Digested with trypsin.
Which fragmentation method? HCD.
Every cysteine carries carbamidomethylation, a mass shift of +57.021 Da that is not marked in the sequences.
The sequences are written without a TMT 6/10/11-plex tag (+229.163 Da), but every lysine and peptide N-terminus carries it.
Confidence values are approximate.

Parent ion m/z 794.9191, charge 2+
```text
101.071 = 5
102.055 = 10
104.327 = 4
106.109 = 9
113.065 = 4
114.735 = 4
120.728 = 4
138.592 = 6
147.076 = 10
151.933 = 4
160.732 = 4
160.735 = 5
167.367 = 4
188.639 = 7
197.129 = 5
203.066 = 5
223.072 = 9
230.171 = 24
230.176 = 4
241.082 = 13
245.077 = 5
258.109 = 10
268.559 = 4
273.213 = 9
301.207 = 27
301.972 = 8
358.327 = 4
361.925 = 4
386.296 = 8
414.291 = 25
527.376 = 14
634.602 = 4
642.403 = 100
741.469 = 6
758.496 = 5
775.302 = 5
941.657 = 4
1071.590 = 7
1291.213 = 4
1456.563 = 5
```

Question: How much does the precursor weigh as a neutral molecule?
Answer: The neutral mass is 1587.824 Da, from (m/z − 1.00728) × 2.

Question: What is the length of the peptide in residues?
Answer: 12 amino acid residues.

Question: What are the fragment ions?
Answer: {"y1 +Q": 147.08, "b1 +A": 301.21, "b2 +I": 414.29, "b3 +L": 527.38, "b4 +D": 642.40, "b5 +V": 741.47, "b8 +QSD": 1071.59, "y2-H2O": 258.11, "a1": 273.21, "a2": 386.30, "internal-SD": 203.07, "internal-DE": 245.08, "Q immonium": 101.07, "E immonium": 102.06, "intact tag": 230.17}

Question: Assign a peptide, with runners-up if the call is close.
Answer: AILDVQSDELEQ
Probability: 99%
Other contenders: none found